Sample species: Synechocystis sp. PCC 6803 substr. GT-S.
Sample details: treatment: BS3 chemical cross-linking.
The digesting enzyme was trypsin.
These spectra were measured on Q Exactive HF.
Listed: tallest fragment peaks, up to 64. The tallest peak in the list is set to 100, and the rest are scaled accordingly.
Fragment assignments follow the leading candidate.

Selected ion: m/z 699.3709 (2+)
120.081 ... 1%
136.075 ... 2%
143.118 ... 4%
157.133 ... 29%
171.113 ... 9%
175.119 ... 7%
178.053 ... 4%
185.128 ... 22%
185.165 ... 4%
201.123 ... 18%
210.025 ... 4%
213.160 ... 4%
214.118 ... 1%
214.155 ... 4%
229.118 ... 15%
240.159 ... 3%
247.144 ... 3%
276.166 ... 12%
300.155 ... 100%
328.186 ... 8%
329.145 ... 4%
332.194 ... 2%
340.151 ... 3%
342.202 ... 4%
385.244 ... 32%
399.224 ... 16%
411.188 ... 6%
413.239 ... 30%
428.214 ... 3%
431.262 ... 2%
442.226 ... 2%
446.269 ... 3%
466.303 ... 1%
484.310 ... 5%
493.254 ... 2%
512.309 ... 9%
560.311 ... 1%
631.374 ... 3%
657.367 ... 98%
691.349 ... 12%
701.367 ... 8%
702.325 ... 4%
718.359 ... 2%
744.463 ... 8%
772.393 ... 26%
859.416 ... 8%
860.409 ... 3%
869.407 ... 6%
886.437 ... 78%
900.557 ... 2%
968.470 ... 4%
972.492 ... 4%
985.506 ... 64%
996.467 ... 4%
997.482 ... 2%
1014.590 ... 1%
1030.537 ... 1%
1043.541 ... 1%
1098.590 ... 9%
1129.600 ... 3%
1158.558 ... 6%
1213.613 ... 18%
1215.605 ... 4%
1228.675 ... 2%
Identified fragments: {"y1": 175.119, "y2": 276.166, "y4": 446.269, "y5": 560.311, "y6": 657.367, "y7": 772.393, "y8": 886.437, "y9": 985.506, "y9^2+": 493.254, "y10": 1098.590, "y11": 1213.613, "b2": 185.128, "b3": 300.155, "b4": 413.239, "b5": 512.309, "y8-NH3": 869.407, "y9-NH3": 968.470, "a2": 157.133, "a4": 385.244, "a5": 484.310, "int. GI-CO": 143.118, "int. GI": 171.113, "int. IV-CO": 185.165, "int. LD-CO": 201.123, "int. IV": 213.160, "int. VN": 214.118, "int. LD": 229.118, "int. DIV": 328.186, "int. VND": 329.145, "int. LDI": 342.202, "int. DIVN": 442.226}
Match: ALDIVNDPNGITR
ID confidence: 99%
Modified residues: none
Molecular formula: C59H100N18O21
Precursor error: -2.7 ppm
Cleavages seen: 10 of 12
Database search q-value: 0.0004
From protein: C-phycocyanin beta subunit (cpcB, Q54714)
Protein's organism: Synechocystis sp.
Residues the ladder does not order: A1-L2, G10-I11